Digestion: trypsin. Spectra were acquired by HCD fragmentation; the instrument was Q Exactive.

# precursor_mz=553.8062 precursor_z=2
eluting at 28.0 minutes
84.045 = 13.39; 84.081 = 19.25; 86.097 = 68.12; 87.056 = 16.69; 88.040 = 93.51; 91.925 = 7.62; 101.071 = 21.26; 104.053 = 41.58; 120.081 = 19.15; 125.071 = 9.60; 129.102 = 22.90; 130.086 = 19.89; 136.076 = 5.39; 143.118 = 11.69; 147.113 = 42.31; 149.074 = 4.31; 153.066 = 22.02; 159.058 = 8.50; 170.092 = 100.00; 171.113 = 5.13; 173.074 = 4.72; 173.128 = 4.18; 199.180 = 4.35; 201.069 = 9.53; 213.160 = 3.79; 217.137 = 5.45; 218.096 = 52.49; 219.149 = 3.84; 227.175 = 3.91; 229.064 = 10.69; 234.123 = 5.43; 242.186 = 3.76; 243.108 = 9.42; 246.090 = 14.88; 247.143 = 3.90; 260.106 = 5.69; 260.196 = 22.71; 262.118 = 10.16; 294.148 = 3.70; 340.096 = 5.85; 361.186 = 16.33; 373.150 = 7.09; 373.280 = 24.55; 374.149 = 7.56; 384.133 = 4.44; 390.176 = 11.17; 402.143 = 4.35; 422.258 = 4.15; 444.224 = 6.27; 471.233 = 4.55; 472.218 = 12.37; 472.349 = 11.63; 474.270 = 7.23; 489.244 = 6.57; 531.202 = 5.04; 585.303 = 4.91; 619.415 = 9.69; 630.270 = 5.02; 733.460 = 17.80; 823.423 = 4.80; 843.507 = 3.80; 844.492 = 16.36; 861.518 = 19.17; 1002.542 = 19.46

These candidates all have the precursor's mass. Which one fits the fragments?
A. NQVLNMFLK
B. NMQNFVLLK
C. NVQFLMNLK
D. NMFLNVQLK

Candidate B. A count of matched b and y ions gives 3 for A, 9 for B, 3 for C and 4 for D.

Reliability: near certain
Peak assignments: 84.045: imm. Q-NH3; 84.081: imm. K-NH3; 86.097: imm. L/I; 87.056: a1; 101.071: imm. Q; 104.053: imm. M; 120.081: imm. F; 129.102: y1-H2O; 130.086: y1-NH3; 147.113: y1; 199.180: internal LL-CO; 213.160: internal VL; 218.096: a2; 219.149: internal FV-CO; 227.175: internal LL; 229.064: b2-NH3; 234.123: internal NF-CO; 242.186: y2-H2O; 243.108: internal QN; 246.090: b2; 247.143: internal FV; 260.106: internal MQ; 260.196: y2; 262.118: internal NF; 361.186: internal NFV; 373.280: y3; 374.149: b3; 390.176: internal QNF; 472.349: y4; 474.270: internal NFVL; 489.244: internal QNFV; 619.415: y5; 733.460: y6; 844.492: y7-NH3; 861.518: y7